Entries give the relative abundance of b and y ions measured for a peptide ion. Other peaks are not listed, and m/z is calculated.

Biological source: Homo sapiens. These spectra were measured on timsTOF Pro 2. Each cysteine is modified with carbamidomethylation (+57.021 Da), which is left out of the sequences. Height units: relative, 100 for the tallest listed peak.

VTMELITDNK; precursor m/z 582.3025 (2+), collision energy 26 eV
376.183 = 63 y3,
477.230 = 25 y4,
574.291 = 42 b5,
590.314 = 26 y5,
687.375 = 39 b6,
788.422 = 25 b7,
903.449 = 100 b8,
1017.492 = 22 b9,
1064.529 = 32 y9

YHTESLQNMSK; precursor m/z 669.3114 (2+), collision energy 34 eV
301.130 = 53 b2,
365.185 = 41 y3,
402.177 = 43 b3,
479.228 = 44 y4,
531.220 = 35 b4,
607.287 = 40 y5,
618.252 = 16 b5,
720.371 = 26 y6,
731.336 = 27 b6,
807.403 = 41 y7,
859.394 = 25 b7,
936.445 = 30 y8,
973.437 = 15 b8,
1037.493 = 100 y9,
1174.552 = 13 y10,
1191.510 = 15 b10

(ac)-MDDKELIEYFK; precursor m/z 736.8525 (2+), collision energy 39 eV
294.181 = 51 y2,
404.112 = 34 b3,
457.245 = 47 y3,
532.207 = 34 b4,
586.287 = 71 y4,
661.250 = 55 b5,
699.371 = 38 y5,
774.334 = 27 b6,
812.455 = 50 y6,
887.418 = 25 b7,
941.498 = 100 y7,
1016.461 = 45 b8,
1069.593 = 35 y8,
1184.620 = 22 y9,
1299.647 = 9 y10,
1326.592 = 17 b10

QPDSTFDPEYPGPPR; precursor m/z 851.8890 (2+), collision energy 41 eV
272.172 = 40 y2,
426.246 = 37 y4,
523.299 = 32 y5,
529.225 = 56 b5,
686.362 = 49 y6,
815.405 = 54 y7,
912.457 = 100 y8,
1027.484 = 38 y9,
1174.553 = 25 y10,
1275.600 = 39 y11,
1477.659 = 19 y13

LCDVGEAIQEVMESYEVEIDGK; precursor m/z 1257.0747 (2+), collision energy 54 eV
389.149 = 87 b3,
432.245 = 79 y4,
488.217 = 87 b4,
561.288 = 40 y5,
660.356 = 100 y6,
674.281 = 33 b6,
745.319 = 15 b7,
789.399 = 65 y7,
858.403 = 66 b8,
952.462 = 46 y8,
986.461 = 63 b9,
1039.494 = 67 y9,
1115.504 = 55 b10,
1168.537 = 51 y10,
1214.572 = 30 b11,
1398.646 = 14 y12,
1527.688 = 63 y13

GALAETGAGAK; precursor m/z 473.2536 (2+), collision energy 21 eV
242.150 = 99 b3,
313.187 = 100 b4,
403.230 = 52 y5,
504.278 = 72 y6,
633.320 = 99 y7,
704.357 = 89 y8,
817.441 = 87 y9

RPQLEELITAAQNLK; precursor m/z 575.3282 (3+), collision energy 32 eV
254.161 = 8 b2,
374.240 = 32 y3,
377.198 = 28 b6^2+,
495.304 = 24 b4,
540.806 = 60 b9^2+,
573.336 = 22 y5,
624.346 = 38 b5,
644.373 = 24 y6,
745.420 = 100 y7,
753.389 = 60 b6,
858.504 = 17 y8,
866.473 = 62 b7,
971.588 = 14 y9,
979.557 = 20 b8,
1080.605 = 22 b9,
1100.631 = 8 y10

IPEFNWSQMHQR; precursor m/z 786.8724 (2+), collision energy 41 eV
303.178 = 69 y2,
440.236 = 53 y3,
571.277 = 60 y4,
601.298 = 47 b5,
786.368 = 87 y6,
787.377 = 100 b6,
972.447 = 33 y7,
1086.490 = 58 y8,
1233.558 = 27 y9,
1362.601 = 18 y10

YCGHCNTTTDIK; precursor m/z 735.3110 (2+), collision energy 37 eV
381.123 = 100 b3,
476.271 = 43 y4,
518.182 = 12 b4,
792.255 = 28 b6,
792.410 = 50 y7,
952.440 = 61 y8,
994.351 = 26 b8,
1095.398 = 39 b9,
1146.521 = 61 y10,
1210.425 = 69 b10,
1323.509 = 46 b11